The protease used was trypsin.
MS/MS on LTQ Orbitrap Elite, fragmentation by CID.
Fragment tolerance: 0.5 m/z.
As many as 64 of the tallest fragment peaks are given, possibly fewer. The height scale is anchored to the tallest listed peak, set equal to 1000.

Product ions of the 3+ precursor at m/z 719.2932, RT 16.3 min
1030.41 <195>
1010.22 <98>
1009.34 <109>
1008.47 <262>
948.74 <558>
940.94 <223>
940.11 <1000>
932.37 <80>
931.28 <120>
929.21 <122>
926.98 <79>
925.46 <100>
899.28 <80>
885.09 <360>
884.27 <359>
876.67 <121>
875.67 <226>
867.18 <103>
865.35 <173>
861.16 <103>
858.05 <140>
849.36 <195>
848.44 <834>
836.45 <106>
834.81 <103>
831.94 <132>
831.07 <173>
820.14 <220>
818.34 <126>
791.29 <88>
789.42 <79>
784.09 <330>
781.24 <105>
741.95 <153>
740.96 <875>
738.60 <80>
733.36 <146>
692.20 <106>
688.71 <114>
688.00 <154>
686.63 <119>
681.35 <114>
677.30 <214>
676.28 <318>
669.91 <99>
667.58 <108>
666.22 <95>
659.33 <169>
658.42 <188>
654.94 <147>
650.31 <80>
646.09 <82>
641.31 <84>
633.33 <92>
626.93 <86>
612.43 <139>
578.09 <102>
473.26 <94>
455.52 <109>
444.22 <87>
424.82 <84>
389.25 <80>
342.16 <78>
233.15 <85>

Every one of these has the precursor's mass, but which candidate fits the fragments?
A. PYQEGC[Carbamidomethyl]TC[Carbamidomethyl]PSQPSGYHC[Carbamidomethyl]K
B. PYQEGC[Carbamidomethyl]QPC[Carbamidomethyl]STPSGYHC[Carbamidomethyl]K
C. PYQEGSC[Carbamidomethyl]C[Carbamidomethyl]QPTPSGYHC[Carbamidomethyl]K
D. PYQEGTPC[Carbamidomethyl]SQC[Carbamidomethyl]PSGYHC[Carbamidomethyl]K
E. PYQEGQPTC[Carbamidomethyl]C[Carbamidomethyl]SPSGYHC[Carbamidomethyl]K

D, namely PYQEGTPC[Carbamidomethyl]SQC[Carbamidomethyl]PSGYHC[Carbamidomethyl]K.

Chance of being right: 99%
What each peak is:
a2: 233.15
b3: 389.25
y3: 444.22
y10²⁺: 612.43
b11²⁺: 654.94
b6-H2O: 658.42
b6: 676.28
y11²⁺: 692.20
y6-H2O: 733.36
y12²⁺: 740.96
y13²⁺: 791.29
y14²⁺: 820.14
y7: 848.44
y7 13C: 849.36
y15²⁺: 884.27
b16²⁺: 925.46
y16²⁺: 948.74
y8: 1008.47
y8 13C: 1009.34
y17²⁺: 1030.41